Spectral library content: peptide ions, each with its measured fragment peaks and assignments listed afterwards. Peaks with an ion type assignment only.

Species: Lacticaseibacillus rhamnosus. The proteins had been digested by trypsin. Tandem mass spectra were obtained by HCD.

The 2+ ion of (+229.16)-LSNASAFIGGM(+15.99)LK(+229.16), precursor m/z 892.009
230.170 24 cleaved tag
315.259 6 a1
343.254 12 b1
376.275 10 y1
430.287 4 b2
489.359 4 y2
544.330 5 b3
572.399 2 y3-64
615.369 4 b4
629.420 3 y4-64
686.441 9 y5-64
702.399 4 b5
745.442 2 a6
750.439 3 y5
773.437 5 b6
799.528 3 y6-64
860.015 75 prec-64^2+
860.516 100 prec-64^2+ iso1
883.494 4 prec-17^2+
920.504 5 b7
946.591 5 y7-64
1033.592 6 b8
1168.668 3 y9
1175.700 2 y10-64
1289.750 3 y11-64
1376.773 3 y12-64
1377.773 4 y12-64 iso1
1440.777 2 y12
Confidence: 90%